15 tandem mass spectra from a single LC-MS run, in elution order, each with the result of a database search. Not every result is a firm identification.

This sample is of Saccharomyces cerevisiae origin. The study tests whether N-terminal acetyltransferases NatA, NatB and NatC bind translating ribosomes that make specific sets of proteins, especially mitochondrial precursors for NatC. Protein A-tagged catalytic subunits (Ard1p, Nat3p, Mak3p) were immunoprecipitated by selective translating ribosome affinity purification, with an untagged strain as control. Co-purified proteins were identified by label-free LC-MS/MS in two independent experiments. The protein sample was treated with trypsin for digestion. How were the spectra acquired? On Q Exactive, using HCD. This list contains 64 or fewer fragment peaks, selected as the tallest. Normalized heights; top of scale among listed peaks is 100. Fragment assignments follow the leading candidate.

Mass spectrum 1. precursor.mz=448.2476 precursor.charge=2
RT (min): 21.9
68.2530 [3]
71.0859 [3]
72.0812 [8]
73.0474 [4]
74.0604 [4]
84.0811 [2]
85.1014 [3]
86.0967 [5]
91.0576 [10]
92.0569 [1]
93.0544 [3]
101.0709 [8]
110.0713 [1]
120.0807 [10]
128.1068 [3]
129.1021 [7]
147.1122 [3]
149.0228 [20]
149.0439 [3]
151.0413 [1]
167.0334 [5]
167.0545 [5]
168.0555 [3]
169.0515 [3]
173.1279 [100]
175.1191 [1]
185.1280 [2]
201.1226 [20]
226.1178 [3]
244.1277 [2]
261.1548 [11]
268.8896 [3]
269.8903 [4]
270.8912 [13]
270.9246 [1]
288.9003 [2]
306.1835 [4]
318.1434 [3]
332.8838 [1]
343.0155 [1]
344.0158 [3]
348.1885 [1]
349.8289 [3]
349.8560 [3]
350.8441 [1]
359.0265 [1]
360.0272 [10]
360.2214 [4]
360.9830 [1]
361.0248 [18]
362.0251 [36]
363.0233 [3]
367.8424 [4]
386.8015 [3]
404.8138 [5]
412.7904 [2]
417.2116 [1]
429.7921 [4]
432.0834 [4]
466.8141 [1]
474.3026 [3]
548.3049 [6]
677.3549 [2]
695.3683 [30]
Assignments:
- 147.1122: y1 +K
- 695.3683: y6
- 201.1226: b2 +IS
- 348.1885: b3 +F
- 548.3049: b5 +LS
- 129.1021: y1-H2O
- 417.2116: y4-H2O
- 677.3549: y6-H2O
- 173.1279: a2
- 84.0811: K-NH3 immonium
- 86.0967: L/I immonium
- 120.0807: F immonium
Best match: ISFLSNSK
Certainty: 80%

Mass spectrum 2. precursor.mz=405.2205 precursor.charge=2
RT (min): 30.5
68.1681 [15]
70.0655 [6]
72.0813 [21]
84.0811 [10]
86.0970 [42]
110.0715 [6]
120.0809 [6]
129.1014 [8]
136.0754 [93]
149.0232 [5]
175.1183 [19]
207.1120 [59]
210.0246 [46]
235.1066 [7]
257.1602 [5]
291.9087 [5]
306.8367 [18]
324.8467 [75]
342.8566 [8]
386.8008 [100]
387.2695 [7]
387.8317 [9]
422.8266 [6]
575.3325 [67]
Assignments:
- 175.1183: y1 +R
- 387.2695: y3 +IV
- 575.3325: y5 +GM
- 235.1066: b2 +AY
- 257.1602: y2-NH3
- 207.1120: a2
- 72.0813: V immonium
- 86.0970: L/I immonium
- 136.0754: Y immonium
Best match: AYGMIVR
Certainty: 65%

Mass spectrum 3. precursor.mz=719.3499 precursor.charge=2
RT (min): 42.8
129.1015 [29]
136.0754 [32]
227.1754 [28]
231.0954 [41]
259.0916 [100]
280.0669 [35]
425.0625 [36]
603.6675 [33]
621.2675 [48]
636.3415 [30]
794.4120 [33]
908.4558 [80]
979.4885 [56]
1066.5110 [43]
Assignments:
- 636.3415: y5
- 794.4120: y7 +GT
- 908.4558: y8 +N
- 979.4885: y9 +A
- 1066.5110: y10 +S
- 259.0916: b2 +EE
- 231.0954: a2
Best match: EEISANGTSFLNR
Certainty: 99%
Calculated monoisotopic mass: 1436.6896 Da
Backbone bonds with an ion: 6 of 12
Residues the ladder does not order: G7-T8, S9-R13

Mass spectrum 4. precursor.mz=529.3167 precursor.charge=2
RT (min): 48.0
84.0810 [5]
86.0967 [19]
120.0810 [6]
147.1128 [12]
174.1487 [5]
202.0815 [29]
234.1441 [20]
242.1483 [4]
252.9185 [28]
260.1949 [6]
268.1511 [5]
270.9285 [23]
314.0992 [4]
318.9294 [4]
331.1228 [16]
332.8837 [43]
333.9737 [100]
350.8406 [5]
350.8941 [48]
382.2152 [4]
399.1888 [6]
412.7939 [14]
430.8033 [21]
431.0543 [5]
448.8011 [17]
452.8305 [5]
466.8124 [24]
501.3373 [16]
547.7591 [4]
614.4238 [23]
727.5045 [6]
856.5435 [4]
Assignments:
- 147.1128: y1 +K
- 260.1949: y2 +L
- 501.3373: y4 +LQ
- 614.4238: y5 +I
- 727.5045: y6 +L
- 856.5435: y7 +E
- 202.0815: b2 +SN
- 331.1228: b3 +E
- 314.0992: b3-NH3
- 84.0810: K-NH3 immonium
- 86.0967: L/I immonium
Best match: SNELILQLK
Certainty: 99%
Calculated monoisotopic mass: 1056.6179 Da
Backbone bonds with an ion: 6 of 8
Residues the ladder does not order: S1-N2, L6-Q7

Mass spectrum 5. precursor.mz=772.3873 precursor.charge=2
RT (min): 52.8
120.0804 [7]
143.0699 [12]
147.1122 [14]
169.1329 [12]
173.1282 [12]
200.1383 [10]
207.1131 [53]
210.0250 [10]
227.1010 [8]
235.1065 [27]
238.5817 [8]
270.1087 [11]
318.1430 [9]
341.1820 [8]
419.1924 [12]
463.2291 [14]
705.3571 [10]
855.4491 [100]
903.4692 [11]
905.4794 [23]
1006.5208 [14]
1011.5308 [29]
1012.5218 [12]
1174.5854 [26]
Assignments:
- 147.1122: y1 +K
- 463.2291: y4 +NMA
- 705.3571: y6 +LE
- 905.4794: y8 +TV
- 1006.5208: y9 +T
- 235.1065: b2 +SF
- 200.1383: y2-H2O
- 318.1430: b3-H2O
- 419.1924: b4-H2O
- 207.1131: a2
- 120.0804: F immonium
Best match: SFTTTTTVLENMAK
Certainty: 90%
Calculated monoisotopic mass: 1542.7600 Da
Backbone bonds with an ion: 6 of 13
Residues the ladder does not order: S1-F2, T7-V8, L9-E10, N11-A13

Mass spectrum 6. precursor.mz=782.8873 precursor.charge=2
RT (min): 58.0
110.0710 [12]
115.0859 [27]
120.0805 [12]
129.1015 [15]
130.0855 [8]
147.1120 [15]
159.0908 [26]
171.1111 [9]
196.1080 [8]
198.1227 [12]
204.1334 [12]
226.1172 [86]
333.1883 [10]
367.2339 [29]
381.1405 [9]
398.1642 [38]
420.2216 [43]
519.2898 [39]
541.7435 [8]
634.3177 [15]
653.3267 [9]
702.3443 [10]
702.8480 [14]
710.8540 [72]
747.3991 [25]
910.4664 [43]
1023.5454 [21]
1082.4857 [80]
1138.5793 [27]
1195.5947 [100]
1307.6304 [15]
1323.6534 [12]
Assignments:
- 147.1120: y1 +K
- 333.1883: y2 +W
- 420.2216: y3 +S
- 519.2898: y4 +V
- 634.3177: y5 +D
- 747.3991: y6 +L
- 910.4664: y7 +Y
- 1023.5454: y8 +I
- 1138.5793: y9 +D
- 1195.5947: y10 +G
- 1323.6534: y11 +Q
- 710.8540: y12^2+ +P
- 129.1015: y1-H2O
- 130.0855: y1-NH3
- 653.3267: y11-H2O^2+
- 702.3443: y12-NH3^2+
- 198.1227: PQ-CO internal
- 226.1172: PQ internal
- 398.1642: PQGD internal
- 159.0908: W immonium
- 702.8480: y12-NH3^2+ M+1
Best match: GSPQGDIYLDVSWK
Certainty: 99%
Calculated monoisotopic mass: 1563.7569 Da
Backbone bonds with an ion: 12 of 13
Residues the ladder does not order: G1-S2

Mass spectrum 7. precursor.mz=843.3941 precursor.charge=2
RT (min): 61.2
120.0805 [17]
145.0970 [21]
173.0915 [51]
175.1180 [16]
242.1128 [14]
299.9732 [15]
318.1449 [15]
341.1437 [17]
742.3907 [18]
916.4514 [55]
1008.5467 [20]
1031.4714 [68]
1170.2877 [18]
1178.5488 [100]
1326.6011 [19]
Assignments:
- 175.1180: y1 +R
- 742.3907: y5
- 916.4514: y7 +SS
- 1031.4714: y8 +D
- 1178.5488: y9 +F
- 173.0915: b2 +TA
- 145.0970: a2
- 120.0805: F immonium
Best match: TATSFFDSSYQYLR
Certainty: 90%
Calculated monoisotopic mass: 1684.7733 Da
Backbone bonds with an ion: 6 of 13
Residues the ladder does not order: T1-A2, T3-F5, Y10-L13

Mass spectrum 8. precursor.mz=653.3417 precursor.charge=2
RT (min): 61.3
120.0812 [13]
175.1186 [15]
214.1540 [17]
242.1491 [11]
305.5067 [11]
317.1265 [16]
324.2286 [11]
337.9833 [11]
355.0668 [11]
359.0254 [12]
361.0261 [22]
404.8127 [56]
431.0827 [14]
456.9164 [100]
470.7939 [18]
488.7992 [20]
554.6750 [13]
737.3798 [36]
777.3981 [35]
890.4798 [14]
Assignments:
- 175.1186: y1 +R
- 777.3981: y6
- 890.4798: y7 +L
- 317.1265: b3 +MGQ
- 120.0812: F immonium
Best match: MGQVLPFNMIR
Certainty: 90%
Calculated monoisotopic mass: 1304.6733 Da
Backbone bonds with an ion: 4 of 10
Residues the ladder does not order: M1-Q3, P6-I10

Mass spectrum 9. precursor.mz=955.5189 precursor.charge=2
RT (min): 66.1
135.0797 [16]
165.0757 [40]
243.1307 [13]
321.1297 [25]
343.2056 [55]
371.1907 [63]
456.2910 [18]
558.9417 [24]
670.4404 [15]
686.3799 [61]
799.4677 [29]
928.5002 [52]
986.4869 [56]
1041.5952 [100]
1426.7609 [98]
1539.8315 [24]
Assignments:
- 343.2056: y3 +PAR
- 456.2910: y4 +L
- 686.3799: y6 +TE
- 799.4677: y7 +I
- 928.5002: y8 +E
- 1041.5952: y9 +L
- 1426.7609: y13
- 1539.8315: y14 +I
- 243.1307: b2 +IE
- 371.1907: b3 +Q
Best match: IEQIGDNVLEITELPAR
Certainty: 99%
Calculated monoisotopic mass: 1909.0157 Da
Backbone bonds with an ion: 9 of 16
Residues the ladder does not order: I1-E2, G5-V8, T12-E13, P15-R17

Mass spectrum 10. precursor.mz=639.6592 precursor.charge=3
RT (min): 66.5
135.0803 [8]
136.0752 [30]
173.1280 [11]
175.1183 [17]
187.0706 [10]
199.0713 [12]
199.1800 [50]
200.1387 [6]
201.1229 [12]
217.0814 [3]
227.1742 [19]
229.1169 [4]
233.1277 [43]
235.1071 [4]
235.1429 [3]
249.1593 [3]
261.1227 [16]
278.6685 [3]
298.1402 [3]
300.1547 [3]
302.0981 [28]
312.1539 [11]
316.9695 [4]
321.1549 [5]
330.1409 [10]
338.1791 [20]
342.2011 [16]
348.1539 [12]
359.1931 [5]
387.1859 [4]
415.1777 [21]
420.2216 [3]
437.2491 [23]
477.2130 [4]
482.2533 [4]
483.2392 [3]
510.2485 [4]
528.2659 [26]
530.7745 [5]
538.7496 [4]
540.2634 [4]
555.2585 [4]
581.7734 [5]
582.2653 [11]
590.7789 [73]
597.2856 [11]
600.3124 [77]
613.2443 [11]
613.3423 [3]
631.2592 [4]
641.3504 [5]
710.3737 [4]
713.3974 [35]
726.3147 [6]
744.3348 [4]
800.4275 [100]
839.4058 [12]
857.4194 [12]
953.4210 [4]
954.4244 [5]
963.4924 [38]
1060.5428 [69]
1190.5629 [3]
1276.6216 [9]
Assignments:
- 175.1183: y1 +R
- 338.1791: y2 +Y
- 437.2491: y3 +V
- 600.3124: y4 +Y
- 713.3974: y5 +I
- 800.4275: y6 +S
- 963.4924: y7 +Y
- 482.2533: y7^2+
- 1060.5428: y8 +P
- 530.7745: y8^2+
- 1276.6216: y10 +SE
- 227.1742: b2 +LI
- 342.2011: b3 +D
- 528.2659: b5 +AD
- 641.3504: b6 +L
- 857.4194: b8 +SE
- 321.1549: y2-NH3
- 420.2216: y3-NH3
- 510.2485: b5-H2O
- 710.3737: b7-H2O
- 839.4058: b8-H2O
- 199.1800: a2
- 173.1280: LS-CO internal
- 187.0706: DA internal
- 199.0713: SE-H2O internal
- 201.1229: LS internal
- 217.0814: SE internal
- 229.1169: ID internal
- 233.1277: PY-CO internal
- 261.1227: PY internal
- 300.1547: IDA internal
- 302.0981: DAD internal
- 330.1409: PYS-H2O internal
- 348.1539: PYS internal
- 387.1859: ADLS internal
- 415.1777: IDAD internal
- 136.0752: Y immonium
Best match: LIDADLSEPYSIYVYR
Certainty: 99%
Calculated monoisotopic mass: 1915.9567 Da
Backbone bonds with an ion: 12 of 15
Residues the ladder does not order: A4-D5, S7-E8

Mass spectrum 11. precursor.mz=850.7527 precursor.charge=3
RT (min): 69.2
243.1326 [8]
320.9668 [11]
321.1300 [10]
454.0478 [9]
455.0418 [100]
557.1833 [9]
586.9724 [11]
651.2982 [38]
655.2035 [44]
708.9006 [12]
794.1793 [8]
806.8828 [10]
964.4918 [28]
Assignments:
- 651.2982: y5
- 964.4918: y8 +SLL
- 243.1326: b2 +IE
Best match: IEELYHLMSDQNLSLLPDYEK
Certainty: 60%

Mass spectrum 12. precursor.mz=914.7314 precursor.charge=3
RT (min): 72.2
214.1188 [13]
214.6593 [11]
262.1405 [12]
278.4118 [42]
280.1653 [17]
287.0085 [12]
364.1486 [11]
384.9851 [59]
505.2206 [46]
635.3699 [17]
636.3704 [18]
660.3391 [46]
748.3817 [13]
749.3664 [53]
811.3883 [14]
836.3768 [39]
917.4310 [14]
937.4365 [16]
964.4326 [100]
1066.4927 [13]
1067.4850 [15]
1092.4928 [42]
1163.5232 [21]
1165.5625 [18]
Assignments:
- 262.1405: y2 +DK
- 505.2206: y4 +NE
- 836.3768: y7 +SMI
- 964.4326: y9 +GA
- 1092.4928: y10 +Q
- 1163.5232: y11 +A
- 364.1486: b3 +FSE
Best match: FSEYTSSVSEEFWAQGASMINEDK
Certainty: 90%
Calculated monoisotopic mass: 2741.1803 Da
Backbone bonds with an ion: 7 of 23
Residues the ladder does not order: F1-E3, Y4-W13, G16-A17, S18-I20, N21-E22, D23-K24

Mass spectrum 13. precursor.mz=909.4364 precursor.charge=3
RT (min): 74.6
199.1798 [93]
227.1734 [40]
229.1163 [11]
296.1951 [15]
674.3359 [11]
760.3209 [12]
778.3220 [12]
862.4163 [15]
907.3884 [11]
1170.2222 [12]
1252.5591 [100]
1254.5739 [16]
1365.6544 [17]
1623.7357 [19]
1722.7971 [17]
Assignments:
- 907.3884: y7
- 1252.5591: y10 +PTF
- 1365.6544: y11 +L
- 1623.7357: y13 +EE
- 1722.7971: y14 +V
- 227.1734: b2 +LI
- 674.3359: y11-H2O^2+
- 296.1951: b3-H2O
- 199.1798: a2
- 229.1163: DL internal
Best match: LISAFDDLEVEELPTFHDYDMVK
Certainty: 90%
Calculated monoisotopic mass: 2725.2833 Da
Backbone bonds with an ion: 6 of 22
Residues the ladder does not order: S3-E9, P14-F16, H17-K23

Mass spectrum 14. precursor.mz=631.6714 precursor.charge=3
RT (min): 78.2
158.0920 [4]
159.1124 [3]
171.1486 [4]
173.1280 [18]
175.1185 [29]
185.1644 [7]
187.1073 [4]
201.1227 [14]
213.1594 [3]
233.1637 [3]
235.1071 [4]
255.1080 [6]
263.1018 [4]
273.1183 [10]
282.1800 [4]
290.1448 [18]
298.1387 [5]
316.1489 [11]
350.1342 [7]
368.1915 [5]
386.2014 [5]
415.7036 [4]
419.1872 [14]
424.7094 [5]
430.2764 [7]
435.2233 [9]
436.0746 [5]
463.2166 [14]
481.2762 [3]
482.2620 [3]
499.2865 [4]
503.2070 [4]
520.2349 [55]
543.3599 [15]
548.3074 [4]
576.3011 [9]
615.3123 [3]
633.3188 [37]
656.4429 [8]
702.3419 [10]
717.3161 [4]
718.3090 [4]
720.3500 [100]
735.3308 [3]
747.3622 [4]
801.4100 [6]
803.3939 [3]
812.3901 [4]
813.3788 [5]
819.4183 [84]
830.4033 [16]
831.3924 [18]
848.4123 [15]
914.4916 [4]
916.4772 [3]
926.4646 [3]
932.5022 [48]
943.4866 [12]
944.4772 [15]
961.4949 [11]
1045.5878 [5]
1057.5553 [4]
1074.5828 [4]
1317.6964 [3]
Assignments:
- 175.1185: y1 +R
- 290.1448: y2 +D
- 419.1872: y3 +E
- 520.2349: y4 +T
- 720.3500: y6 +SL
- 819.4183: y7 +V
- 932.5022: y8 +I
- 1045.5878: y9 +L
- 1317.6964: y12 +GNT
- 201.1227: b2 +LS
- 316.1489: b3 +D
- 463.2166: b4 +F
- 576.3011: b5 +I
- 633.3188: b6 +G
- 747.3622: b7 +N
- 848.4123: b8 +T
- 961.4949: b9 +L
- 1074.5828: b10 +I
- 158.0920: y1-NH3
- 273.1183: y2-NH3
- 503.2070: y4-NH3
- 702.3419: y6-H2O
- 801.4100: y7-H2O
- 914.4916: y8-H2O
- 298.1387: b3-H2O
- 615.3123: b6-H2O
- 830.4033: b8-H2O
- 831.3924: b8-NH3
- 943.4866: b9-H2O
- 944.4772: b9-NH3
- 1057.5553: b10-NH3
- 173.1280: a2
- 435.2233: a4
- 548.3074: a5
- 159.1124: VS-CO internal
- 185.1644: IV-CO internal
- 187.1073: VS internal
- 213.1594: IV internal
- 235.1071: DF-CO internal
- 263.1018: DF internal
- 350.1342: SDF internal
- 386.2014: IGNT internal
Best match: LSDFIGNTLIVSLTEDR
Certainty: 99%
Calculated monoisotopic mass: 1891.9891 Da
Backbone bonds with an ion: 14 of 16
Residues the ladder does not order: L1-S2, S12-L13

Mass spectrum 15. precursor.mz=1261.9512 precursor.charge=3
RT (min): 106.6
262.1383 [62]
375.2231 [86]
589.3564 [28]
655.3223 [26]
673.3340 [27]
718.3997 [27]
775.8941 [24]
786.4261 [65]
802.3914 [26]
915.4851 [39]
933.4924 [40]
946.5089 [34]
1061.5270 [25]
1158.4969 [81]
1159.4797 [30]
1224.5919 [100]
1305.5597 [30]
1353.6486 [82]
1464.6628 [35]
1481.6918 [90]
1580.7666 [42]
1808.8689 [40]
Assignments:
- 262.1383: y2 +DK
- 375.2231: y3 +I
- 589.3564: y5 +TI
- 718.3997: y6 +E
- 946.5089: y8 +DL
- 1061.5270: y9 +D
- 1224.5919: y10 +Y
- 1353.6486: y11 +E
- 1481.6918: y12 +Q
- 1580.7666: y13 +V
- 1808.8689: y15 +DI
- 673.3340: b6
- 786.4261: b7 +L
- 933.4924: b8 +F
- 1464.6628: y12-NH3
- 655.3223: b6-H2O
- 915.4851: b8-H2O
Best match: IDTLTELFPDWTSDDLIDIVQEYDDLETIIDK
Certainty: 90%
Calculated monoisotopic mass: 3782.8190 Da
Backbone bonds with an ion: 14 of 31
Residues the ladder does not order: I1-E6, P9-I17, D18-I19, D25-L26, T28-I29, D31-K32